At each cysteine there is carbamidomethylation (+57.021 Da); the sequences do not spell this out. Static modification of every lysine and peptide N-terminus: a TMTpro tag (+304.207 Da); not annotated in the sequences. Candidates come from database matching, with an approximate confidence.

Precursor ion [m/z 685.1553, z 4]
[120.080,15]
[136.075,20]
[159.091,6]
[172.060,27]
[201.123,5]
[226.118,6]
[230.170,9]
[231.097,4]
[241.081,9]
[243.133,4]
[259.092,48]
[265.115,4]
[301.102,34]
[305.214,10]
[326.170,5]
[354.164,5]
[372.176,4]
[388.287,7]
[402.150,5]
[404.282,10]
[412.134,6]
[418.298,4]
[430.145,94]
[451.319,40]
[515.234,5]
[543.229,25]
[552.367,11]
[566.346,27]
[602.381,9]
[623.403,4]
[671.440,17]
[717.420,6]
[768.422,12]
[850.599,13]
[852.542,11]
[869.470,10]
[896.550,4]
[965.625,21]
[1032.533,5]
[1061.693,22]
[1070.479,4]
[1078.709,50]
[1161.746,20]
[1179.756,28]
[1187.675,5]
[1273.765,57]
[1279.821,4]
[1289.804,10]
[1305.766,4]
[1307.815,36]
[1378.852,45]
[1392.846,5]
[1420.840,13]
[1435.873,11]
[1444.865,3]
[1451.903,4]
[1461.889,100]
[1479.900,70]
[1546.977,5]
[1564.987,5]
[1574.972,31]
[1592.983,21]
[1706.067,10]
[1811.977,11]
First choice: KDLITQATLLYTMADK
Confidence in the match: 0.99
Other candidates: none
Modified residues: only the fixed ones; Mass error: +0.1 ppm; Share of listed intensity explained: 52%; Cleavages seen: 13 of 15; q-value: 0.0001; Protein match: RNA polymerase-associated protein CTR9 homolog (Ctr9, Q62018); Species: Mus musculus; Neutral mass: 2736.592 Da; Stretches of unproven order: K1-D2, M13-A14
Peak identities:
[120.080,15] = unknown
[136.075,20] = immonium Y
[159.091,6] = unknown
[172.060,27] = unknown
[201.123,5] = unknown
[226.118,6] = unknown
[230.170,9] = unknown
[231.097,4] = unknown
[241.081,9] = unknown
[243.133,4] = unknown
[259.092,48] = unknown
[265.115,4] = int(YT)
[301.102,34] = unknown
[305.214,10] = whole tag
[326.170,5] = unknown
[354.164,5] = unknown
[372.176,4] = unknown
[388.287,7] = unknown
[402.150,5] = unknown
[404.282,10] = unknown
[412.134,6] = unknown
[418.298,4] = unknown
[430.145,94] = unknown
[451.319,40] = y1
[515.234,5] = unknown
[543.229,25] = unknown
[552.367,11] = unknown
[566.346,27] = y2
[602.381,9] = unknown
[623.403,4] = unknown
[671.440,17] = unknown
[717.420,6] = unknown
[768.422,12] = y4
[850.599,13] = unknown
[852.542,11] = b2
[869.470,10] = y5
[896.550,4] = unknown
[965.625,21] = b3
[1032.533,5] = y6
[1061.693,22] = unknown
[1070.479,4] = unknown
[1078.709,50] = b4
[1161.746,20] = b5-H2O
[1179.756,28] = b5
[1187.675,5] = unknown
[1273.765,57] = unknown
[1279.821,4] = a6
[1289.804,10] = b6-H2O
[1305.766,4] = unknown
[1307.815,36] = b6
[1378.852,45] = b7
[1392.846,5] = unknown
[1420.840,13] = unknown
[1435.873,11] = unknown
[1444.865,3] = unknown
[1451.903,4] = a8
[1461.889,100] = b8-H2O
[1479.900,70] = b8
[1546.977,5] = unknown
[1564.987,5] = a9
[1574.972,31] = b9-H2O
[1592.983,21] = b9
[1706.067,10] = b10
[1811.977,11] = unknown

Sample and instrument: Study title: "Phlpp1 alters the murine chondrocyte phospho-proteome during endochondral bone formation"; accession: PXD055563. The biological material was derived from Mus musculus. Sample conditions: material: chondrocytes; extract: total protein (unenriched); fraction: 11. Cleaved with trypsin. For these measurements the instrument was Orbitrap Fusion Lumos.